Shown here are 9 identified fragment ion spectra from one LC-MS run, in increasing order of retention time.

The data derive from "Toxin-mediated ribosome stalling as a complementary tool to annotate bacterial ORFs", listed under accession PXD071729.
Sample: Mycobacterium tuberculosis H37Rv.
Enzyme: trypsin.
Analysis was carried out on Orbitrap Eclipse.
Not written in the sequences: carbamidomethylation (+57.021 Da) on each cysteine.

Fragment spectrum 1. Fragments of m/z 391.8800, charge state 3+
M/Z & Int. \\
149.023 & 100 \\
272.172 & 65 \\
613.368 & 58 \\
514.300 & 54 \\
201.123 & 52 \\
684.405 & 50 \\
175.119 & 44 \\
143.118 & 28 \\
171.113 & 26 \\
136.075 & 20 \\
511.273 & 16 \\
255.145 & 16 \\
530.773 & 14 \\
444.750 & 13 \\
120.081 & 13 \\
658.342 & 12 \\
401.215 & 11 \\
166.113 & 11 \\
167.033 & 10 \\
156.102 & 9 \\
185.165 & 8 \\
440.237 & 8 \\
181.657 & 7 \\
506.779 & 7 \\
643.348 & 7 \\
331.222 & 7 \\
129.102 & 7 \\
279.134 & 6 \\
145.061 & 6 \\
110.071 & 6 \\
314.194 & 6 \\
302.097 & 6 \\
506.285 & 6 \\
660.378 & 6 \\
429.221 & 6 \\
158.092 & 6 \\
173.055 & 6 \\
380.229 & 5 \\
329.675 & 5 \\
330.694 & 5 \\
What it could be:
- LGDEVTLDRR (firm)
Modified residues: none
Formula: C48H84N16O18
Source protein: Putative amidase AmiA2 (amiA2, P9WQ99)
Peak identities: 175.119 (y1), 143.118 (a2), 171.113 (b2), 530.773 (y9²⁺), 444.750 (y7²⁺), 166.113 (y2²⁺), 643.348 (y5-NH3), 331.222 (y2), 314.194 (y2-NH3), 302.097 (internal GDE), 660.378 (y5), 429.221 (y3-NH3), 158.092 (y1-NH3), 380.229 (y6²⁺), 330.694 (y5²⁺)
Probably mixed in: VAVLEPR (2+), giving 272.172 (y2), 401.215 (y3), 514.300 (y4), 613.368 (y5), 684.405 (y6)

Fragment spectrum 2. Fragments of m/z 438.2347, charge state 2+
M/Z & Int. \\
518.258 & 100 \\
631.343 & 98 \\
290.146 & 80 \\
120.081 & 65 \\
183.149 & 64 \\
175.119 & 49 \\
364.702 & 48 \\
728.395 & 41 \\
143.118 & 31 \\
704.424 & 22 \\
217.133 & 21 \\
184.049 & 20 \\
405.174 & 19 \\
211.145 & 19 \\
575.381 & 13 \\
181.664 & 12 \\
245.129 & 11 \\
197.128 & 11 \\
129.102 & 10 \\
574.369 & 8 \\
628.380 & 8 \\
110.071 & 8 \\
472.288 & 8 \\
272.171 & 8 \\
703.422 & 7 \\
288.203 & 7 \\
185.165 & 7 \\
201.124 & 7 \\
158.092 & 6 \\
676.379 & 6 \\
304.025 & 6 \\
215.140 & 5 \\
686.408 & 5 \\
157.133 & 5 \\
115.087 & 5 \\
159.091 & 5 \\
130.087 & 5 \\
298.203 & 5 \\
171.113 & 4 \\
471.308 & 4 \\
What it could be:
- FPIIDDR (firm)
Modified residues: none
Formula: C40H62N10O12
Source protein: Probable multifunctional mycocerosic acid synthase membrane-associated Mas (mas, I6Y231)
Peak identities: 518.258 (y4), 631.343 (y5), 290.146 (y2), 120.081 (imm F), 183.149 (internal PI-CO), 175.119 (y1), 364.702 (y6²⁺), 728.395 (y6), 217.133 (a2), 405.174 (y3), 211.145 (internal PI), 245.129 (b2), 158.092 (y1-NH3)

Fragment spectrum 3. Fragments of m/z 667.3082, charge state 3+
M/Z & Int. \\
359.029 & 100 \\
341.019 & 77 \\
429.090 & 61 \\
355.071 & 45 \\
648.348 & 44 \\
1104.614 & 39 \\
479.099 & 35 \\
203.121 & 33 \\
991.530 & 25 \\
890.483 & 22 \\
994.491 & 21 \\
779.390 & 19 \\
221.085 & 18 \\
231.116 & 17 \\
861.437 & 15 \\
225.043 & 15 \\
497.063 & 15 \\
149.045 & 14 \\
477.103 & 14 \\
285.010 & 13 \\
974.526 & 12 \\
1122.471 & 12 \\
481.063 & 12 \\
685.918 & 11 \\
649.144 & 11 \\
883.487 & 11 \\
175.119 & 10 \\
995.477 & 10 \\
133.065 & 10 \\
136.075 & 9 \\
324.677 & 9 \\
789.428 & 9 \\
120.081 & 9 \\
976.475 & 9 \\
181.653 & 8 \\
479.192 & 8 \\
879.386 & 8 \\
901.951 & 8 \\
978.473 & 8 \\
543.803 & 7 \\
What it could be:
- RFCGAEGTENVMPASAFR (good)
Modified residues: only the fixed ones
Formula: C84H130N26O27S2
Source protein: Thiol peroxidase (tpx, P9WG35)
Peak identities: 648.348 (y6), 779.390 (y7), 861.437 (y8-NH3), 1122.471 (b10), 175.119 (y1), 324.677 (y6²⁺), 120.081 (imm F), 879.386 (b8)

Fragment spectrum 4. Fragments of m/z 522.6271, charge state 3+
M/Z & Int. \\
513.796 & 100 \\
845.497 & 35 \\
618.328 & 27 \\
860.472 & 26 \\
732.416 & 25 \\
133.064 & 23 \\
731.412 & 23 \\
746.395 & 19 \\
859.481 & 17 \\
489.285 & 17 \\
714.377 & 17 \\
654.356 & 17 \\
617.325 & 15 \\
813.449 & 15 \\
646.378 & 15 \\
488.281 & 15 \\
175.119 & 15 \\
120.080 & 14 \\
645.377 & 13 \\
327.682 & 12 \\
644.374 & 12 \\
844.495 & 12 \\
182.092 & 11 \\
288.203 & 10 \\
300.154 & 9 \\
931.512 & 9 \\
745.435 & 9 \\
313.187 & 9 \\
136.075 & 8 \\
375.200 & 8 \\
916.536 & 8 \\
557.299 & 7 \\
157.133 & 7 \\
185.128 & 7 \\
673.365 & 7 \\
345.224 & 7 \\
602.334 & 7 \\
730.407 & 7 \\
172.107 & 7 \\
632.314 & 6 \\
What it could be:
- LRSELDVVPPGDLR (good)
Modified residues: none
Formula: C68H116N20O22
Source protein: Putative gluconeogenesis factor (Rv1422, P9WMU5)
Peak identities: 714.377 (b6), 654.356 (y6), 813.449 (b7), 175.119 (y1), 327.682 (y6²⁺), 288.203 (y2), 557.299 (y5)

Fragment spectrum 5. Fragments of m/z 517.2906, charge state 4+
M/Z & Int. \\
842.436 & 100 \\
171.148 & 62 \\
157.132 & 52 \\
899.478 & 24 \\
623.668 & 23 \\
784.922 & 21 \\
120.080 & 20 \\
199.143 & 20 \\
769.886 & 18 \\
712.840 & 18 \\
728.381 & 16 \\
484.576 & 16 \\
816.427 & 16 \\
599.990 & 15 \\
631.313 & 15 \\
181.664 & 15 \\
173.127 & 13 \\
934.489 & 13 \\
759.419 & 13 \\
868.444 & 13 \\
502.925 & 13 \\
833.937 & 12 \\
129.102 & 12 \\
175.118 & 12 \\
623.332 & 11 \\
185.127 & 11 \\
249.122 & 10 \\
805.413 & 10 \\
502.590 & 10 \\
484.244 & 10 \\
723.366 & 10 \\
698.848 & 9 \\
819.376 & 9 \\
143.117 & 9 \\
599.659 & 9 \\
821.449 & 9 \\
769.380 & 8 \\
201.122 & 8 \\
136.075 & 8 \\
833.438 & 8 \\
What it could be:
- VVAIDISRPALDHQQYLK (good)
Modified residues: none
Formula: C93H152N26O27
Source protein: Uncharacterized protein Rv2067c (Rv2067c, P9WLL9)
Peak identities: 842.436 (y14²⁺), 171.148 (a2), 157.132 (internal AI-CO), 623.668 (y16³⁺ isotope), 784.922 (y13²⁺), 199.143 (b2), 728.381 (y12²⁺), 816.427 (y6), 599.990 (y15³⁺ isotope), 173.127 (internal IS-CO), 934.489 (y16²⁺), 833.937 (y14-H2O²⁺ isotope), 129.102 (y1-H2O), 623.332 (y16³⁺), 185.127 (internal AI), 599.659 (y15³⁺), 201.122 (internal IS), 136.075 (imm Y), 833.438 (y14-H2O²⁺)

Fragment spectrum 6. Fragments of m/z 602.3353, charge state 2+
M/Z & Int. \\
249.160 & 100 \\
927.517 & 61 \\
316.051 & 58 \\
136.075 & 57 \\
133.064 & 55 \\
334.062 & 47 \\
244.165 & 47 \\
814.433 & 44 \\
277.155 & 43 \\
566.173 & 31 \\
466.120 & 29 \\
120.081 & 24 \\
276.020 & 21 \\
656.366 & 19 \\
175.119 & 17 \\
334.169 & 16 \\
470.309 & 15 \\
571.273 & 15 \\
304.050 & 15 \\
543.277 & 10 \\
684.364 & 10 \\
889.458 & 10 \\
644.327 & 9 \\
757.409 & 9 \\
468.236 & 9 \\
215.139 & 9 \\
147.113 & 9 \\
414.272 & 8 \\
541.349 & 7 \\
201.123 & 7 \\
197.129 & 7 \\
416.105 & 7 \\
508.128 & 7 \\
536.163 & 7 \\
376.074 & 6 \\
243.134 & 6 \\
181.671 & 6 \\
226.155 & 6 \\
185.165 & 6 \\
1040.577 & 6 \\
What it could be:
- YLLGLDDGIPK (firm)
Modified residues: none
Formula: C56H90N12O17
Source protein: Probable biotin sulfoxide reductase BisC (BDS reductase) (BSO reductase) (bisC, O06817)
Peak identities: 249.160 (a2), 927.517 (y9), 136.075 (imm Y), 244.165 (y2), 814.433 (y8), 277.155 (b2), 644.327 (y6), 757.409 (y7), 147.113 (y1), 414.272 (y4), 226.155 (y2-H2O)

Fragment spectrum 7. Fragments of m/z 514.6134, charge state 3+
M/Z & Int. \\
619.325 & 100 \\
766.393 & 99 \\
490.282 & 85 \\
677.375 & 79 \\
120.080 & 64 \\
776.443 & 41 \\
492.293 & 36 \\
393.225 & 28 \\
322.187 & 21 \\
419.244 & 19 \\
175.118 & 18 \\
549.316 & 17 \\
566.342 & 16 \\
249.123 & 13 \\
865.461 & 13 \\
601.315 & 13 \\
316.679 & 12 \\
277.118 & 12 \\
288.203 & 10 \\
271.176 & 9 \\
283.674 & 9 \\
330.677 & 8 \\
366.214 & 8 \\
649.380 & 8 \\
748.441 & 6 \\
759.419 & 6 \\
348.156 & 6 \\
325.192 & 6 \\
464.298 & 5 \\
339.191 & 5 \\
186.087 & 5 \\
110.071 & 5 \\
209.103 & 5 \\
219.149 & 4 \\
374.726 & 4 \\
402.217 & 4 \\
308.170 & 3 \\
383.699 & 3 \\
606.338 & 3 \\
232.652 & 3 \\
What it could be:
- ALHAVGQVFEAMIR (firm)
Modified residues: none
Formula: C69H112N20O18S
Source protein: Biotin-dependent acetyl-/propionyl-coenzyme A carboxylase beta6 subunit (accD6, P9WQH5)
Peak identities: 619.325 (y5), 766.393 (y6), 490.282 (y4), 677.375 (b7), 120.080 (imm F), 776.443 (b8), 492.293 (b5), 393.225 (b4), 322.187 (b3), 419.244 (y3), 175.118 (y1), 549.316 (b6), 249.123 (internal FE-CO), 865.461 (y7), 601.315 (y5-H2O), 277.118 (internal FE), 288.203 (y2), 271.176 (y2-NH3), 330.677 (b7-NH3²⁺), 649.380 (a7), 759.419 (b8-NH3), 348.156 (internal FEA), 464.298 (a5), 339.191 (b7²⁺), 186.087 (internal GQ), 110.071 (imm H), 209.103 (internal HA), 402.217 (y3-NH3), 308.170 (internal HAV), 383.699 (y6²⁺)

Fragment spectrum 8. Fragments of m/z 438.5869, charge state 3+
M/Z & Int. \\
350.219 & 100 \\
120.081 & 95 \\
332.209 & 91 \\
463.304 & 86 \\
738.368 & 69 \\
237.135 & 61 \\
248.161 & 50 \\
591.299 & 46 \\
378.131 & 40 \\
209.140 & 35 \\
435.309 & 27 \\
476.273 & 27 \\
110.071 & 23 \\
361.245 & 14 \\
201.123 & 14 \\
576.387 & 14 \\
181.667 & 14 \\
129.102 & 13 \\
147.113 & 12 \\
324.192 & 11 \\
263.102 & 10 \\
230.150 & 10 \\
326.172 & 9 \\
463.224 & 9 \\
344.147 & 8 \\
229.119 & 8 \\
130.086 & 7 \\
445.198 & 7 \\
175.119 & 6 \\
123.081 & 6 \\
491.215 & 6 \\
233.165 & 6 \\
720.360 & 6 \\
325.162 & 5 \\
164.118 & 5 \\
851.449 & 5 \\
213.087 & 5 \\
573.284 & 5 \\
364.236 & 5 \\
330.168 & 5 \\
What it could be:
- HVLIIFDDLTK (firm)
Modified residues: none
Formula: C62H100N14O17
Source protein: ATP synthase subunit alpha (atpA, P9WPU7)
Peak identities: 350.219 (b3), 120.081 (imm F), 332.209 (b3-H2O), 463.304 (b4), 738.368 (y6), 237.135 (b2), 248.161 (y2), 591.299 (y5), 378.131 (internal FDD), 209.140 (a2), 435.309 (a4), 476.273 (y4), 110.071 (imm H), 361.245 (y3), 201.123 (internal DL-CO), 576.387 (b5), 129.102 (y1-H2O), 147.113 (y1), 263.102 (internal FD), 230.150 (y2-H2O), 344.147 (internal DDL), 229.119 (internal DL), 130.086 (y1-NH3), 491.215 (internal IFDD), 720.360 (y6-H2O), 851.449 (y7), 573.284 (y5-H2O), 330.168 (internal DLT)

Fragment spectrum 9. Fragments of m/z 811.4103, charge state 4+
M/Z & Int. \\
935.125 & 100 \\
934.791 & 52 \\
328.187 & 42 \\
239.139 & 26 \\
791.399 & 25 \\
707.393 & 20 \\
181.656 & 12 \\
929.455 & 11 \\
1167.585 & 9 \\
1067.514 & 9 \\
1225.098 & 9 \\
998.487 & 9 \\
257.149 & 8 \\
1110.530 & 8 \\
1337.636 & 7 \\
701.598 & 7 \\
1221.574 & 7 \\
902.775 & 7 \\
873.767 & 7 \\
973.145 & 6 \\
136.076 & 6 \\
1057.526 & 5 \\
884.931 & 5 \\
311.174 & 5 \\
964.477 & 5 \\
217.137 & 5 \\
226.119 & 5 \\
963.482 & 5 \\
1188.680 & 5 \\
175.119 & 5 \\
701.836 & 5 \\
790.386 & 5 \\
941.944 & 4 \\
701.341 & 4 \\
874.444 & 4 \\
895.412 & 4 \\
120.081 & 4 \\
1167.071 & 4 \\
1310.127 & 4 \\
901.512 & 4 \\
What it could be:
- (ac)-TLAIPSGIDLSHIDADARPQDDLFGHVNGR (good)
Modified residues: acetylation on the N-terminus
Formula: C140H220N42O47
Source protein: Probable zinc metalloprotease Zmp1 (zmp1, I6X8R2)
Peak identities: 935.125 (y26³⁺ isotope), 934.791 (y26³⁺), 328.187 (b3), 239.139 (b2-H2O), 791.399 (y14²⁺), 998.487 (y18²⁺), 257.149 (b2), 1110.530 (y20²⁺), 1337.636 (y12-NH3), 226.119 (internal PQ), 175.119 (y1), 941.944 (y17²⁺), 120.081 (imm F), 1167.071 (y21²⁺)